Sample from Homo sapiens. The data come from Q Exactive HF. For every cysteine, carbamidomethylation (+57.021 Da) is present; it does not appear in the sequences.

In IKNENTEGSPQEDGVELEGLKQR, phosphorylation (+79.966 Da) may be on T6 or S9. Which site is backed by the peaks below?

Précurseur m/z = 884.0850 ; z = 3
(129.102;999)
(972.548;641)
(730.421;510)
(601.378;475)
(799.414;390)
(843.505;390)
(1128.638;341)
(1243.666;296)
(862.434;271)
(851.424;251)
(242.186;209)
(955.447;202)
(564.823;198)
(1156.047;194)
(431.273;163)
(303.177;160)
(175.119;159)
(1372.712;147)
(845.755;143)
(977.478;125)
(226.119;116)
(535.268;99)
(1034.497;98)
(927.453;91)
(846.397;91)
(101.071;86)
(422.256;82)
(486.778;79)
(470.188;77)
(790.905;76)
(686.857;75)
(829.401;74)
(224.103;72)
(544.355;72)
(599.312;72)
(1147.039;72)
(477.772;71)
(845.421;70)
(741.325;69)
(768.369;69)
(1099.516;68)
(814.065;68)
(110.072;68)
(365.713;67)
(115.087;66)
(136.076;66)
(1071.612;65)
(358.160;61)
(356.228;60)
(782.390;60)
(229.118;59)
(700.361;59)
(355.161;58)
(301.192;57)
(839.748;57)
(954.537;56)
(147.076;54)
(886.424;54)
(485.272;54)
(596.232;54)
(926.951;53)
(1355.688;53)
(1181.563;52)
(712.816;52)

S9, not T6, is consistent with b6 at 700.361, b7 at 829.401 and b8 at 886.424. The modification is placed on S9, which gives IKNENTEGS[+79.9663]PQEDGVELEGLKQR.

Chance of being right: 0.99
Peak assignments:
101.07 → Q immonium
175.12 → y1
226.12 → int(PQ)
229.12 → int(VE)
242.19 → b2
301.19 → y5 2+
303.18 → y2
355.16 → int(PQE)
356.23 → b3
365.71 → y6 2+
422.26 → y7 2+
431.27 → y3
470.19 → int(PQED)
477.77 → y8-H2O 2+
485.27 → b4
486.78 → y8 2+
544.36 → y4
564.82 → y10 2+
599.31 → b5
601.38 → y5
686.86 → y12 2+
700.36 → b6
712.82 → b13-H3PO4 2+
730.42 → y6
741.33 → b14-H3PO4 2+
790.91 → y14-NH3 2+
799.41 → y14 2+
829.40 → b7
843.51 → y7
846.40 → y22 3+
851.42 → p-H3PO4 3+
862.43 → y16-H3PO4 2+
886.42 → b8
926.95 → y17-H3PO4 2+
927.45 → y17-H3PO4 2+ isotope
954.54 → y8-H2O
955.45 → b9-H3PO4
972.55 → y8
977.48 → y18-H3PO4 2+
1034.50 → y19-H3PO4 2+
1071.61 → y9
1128.64 → y10
1156.05 → y21-H3PO4 2+
1243.67 → y11
1355.69 → y12-NH3
1372.71 → y12